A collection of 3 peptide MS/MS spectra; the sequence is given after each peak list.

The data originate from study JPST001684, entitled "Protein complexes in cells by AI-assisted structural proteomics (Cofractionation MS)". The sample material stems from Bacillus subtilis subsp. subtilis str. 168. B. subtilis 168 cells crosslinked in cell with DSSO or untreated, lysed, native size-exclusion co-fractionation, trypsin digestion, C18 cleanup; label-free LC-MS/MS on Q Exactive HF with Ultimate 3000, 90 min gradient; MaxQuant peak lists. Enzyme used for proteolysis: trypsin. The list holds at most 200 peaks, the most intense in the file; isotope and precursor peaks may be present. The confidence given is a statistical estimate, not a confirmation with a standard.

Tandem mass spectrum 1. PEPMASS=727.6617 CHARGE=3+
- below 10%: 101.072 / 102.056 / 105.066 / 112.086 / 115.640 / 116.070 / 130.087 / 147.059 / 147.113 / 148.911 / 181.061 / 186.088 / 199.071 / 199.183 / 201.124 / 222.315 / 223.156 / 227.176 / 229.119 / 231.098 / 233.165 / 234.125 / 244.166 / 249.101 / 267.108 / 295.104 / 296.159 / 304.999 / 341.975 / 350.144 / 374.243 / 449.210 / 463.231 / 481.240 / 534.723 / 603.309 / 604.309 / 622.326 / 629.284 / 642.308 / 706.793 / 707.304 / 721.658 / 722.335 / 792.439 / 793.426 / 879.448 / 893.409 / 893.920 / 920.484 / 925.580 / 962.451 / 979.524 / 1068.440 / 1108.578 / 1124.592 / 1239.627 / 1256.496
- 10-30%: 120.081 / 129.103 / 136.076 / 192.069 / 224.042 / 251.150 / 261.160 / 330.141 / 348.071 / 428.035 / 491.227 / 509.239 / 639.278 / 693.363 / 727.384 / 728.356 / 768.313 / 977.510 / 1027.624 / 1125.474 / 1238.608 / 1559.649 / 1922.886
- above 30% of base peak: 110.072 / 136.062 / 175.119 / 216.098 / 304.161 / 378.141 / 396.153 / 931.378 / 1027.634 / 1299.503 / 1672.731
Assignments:
ion	m/z
a1	102.056
imm(H)	110.072
imm(R-NH3)	112.086
imm(F)	120.081
imm(Y)	136.076
y1	175.119
internal-LL-CO	199.183
internal-HL-CO	223.156
internal-LL	227.176
a2	231.098
internal-LF-CO	233.165
internal-EH-H2O	249.101
internal-HL	251.150
internal-LF	261.160
internal-EH	267.108
y2	304.161
internal-LLF	374.243
b3-H2O	378.141
b3	396.153
a4	481.240
b4-H2O	491.227
b4	509.239
y8^2+	534.723
b5-H2O	604.309
b5	622.326
y5	639.278
y11^2+	706.793
p-H2O^3+	721.658
y6	768.313
y14^2+	893.409
y7	931.378
y8	1068.440
y9	1125.474
y10	1299.503
y12	1559.649
y13	1672.731
y15	1922.886
Peptide matches:
#1 EEHLLFIC[+71.0371]GHYEGYDER	0.90

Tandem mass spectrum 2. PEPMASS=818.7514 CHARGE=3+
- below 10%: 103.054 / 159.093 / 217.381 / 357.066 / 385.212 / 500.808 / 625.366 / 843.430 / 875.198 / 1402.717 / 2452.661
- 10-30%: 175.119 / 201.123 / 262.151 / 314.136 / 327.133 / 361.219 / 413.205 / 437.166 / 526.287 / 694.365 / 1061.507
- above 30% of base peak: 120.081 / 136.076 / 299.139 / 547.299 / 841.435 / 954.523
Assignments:
ion	m/z
imm(F)	120.081
imm(Y)	136.076
imm(W)	159.093
y1	175.119
internal-VT	201.123
y2	262.151
a2	299.139
internal-PTD	314.136
b2	327.133
y3	361.219
internal-PTDV	413.205
internal-TGYD	437.166
internal-PTDVL	526.287
y4	547.299
y5	694.365
y6	841.435
y7	954.523
y11	1402.717
Peptide matches:
#1 YYPTDVLVTGYDIIFFWVSR	0.90

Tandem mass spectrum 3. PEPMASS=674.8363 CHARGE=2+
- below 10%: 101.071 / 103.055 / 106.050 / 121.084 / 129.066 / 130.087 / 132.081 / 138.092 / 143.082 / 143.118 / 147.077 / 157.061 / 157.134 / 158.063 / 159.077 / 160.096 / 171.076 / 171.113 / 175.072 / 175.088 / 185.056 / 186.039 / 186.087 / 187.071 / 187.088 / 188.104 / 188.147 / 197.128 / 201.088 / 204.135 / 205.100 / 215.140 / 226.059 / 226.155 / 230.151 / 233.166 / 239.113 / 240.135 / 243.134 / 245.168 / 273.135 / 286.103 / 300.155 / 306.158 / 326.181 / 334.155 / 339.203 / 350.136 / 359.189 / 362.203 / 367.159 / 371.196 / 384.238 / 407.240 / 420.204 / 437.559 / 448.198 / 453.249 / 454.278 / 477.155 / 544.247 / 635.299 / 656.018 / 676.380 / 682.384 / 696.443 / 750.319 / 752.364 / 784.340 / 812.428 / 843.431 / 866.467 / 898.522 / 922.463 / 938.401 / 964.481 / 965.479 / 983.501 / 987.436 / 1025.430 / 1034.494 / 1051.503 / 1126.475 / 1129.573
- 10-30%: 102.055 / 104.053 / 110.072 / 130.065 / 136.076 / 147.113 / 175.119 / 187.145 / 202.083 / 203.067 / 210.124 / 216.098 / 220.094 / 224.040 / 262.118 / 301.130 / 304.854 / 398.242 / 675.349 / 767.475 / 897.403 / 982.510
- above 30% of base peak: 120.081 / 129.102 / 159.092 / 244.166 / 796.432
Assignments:
ion	m/z
y1	106.050
imm(F)	120.081
imm(F) 13C	121.084
imm(W)	159.092
imm(W) 13C	160.096
a2	188.104
y2-H2O	202.083
y2-NH3	203.067
b2	216.098
y2	220.094
internal-PAA	240.135
b3-H2O	326.181
internal-PAAV	339.203
y3-NH3	350.136
y3	367.159
internal-TKPA	398.242
internal-NWF	448.198
b7	682.384
b8	796.432
b9-H2O	964.481
b9-NH3	965.479
b9	982.510
b10	1129.573
Peptide matches:
#1 NTKPAAVNWFNS	0.90